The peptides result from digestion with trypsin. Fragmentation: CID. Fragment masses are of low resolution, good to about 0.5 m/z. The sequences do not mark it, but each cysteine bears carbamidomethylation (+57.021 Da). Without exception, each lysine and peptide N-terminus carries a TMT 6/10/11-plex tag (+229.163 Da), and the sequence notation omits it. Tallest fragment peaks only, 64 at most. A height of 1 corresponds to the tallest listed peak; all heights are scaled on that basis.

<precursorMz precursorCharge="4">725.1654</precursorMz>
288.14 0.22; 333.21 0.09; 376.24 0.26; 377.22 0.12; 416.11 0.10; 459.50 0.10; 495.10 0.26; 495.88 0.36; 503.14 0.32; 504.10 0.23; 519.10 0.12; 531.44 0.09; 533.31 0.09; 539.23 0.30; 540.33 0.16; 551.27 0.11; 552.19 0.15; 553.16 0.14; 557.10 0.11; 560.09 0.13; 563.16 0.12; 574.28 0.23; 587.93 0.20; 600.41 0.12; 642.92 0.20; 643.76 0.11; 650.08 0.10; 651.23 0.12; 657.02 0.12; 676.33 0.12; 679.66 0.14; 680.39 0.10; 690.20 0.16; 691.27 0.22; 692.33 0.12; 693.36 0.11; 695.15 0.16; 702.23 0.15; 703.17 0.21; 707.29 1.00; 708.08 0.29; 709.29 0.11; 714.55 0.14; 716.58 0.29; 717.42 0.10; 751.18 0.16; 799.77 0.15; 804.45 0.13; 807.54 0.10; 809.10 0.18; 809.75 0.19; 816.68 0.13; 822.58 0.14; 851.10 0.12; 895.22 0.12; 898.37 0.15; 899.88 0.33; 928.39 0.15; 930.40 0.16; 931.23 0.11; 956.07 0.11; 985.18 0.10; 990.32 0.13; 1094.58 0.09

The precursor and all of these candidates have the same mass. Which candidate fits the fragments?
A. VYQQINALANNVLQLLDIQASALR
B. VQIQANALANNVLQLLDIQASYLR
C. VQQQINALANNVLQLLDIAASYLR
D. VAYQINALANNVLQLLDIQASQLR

D
In terms of matched b and y ions, the counts are 1 for A, 2 for B, 2 for C and 12 for D.

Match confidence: 0.99
Annotated peaks:
- 288.14: y2
- 416.11: y3
- 503.14: y4
- 574.28: y5
- 702.23: y6
- 930.40: y8
- 642.92: y11++
- 898.37: y16++
- 563.16: b3
- 691.27: b4
- 804.45: b5
- 807.54: b13++
- 692.33: b4 isotope
- 931.23: y8 isotope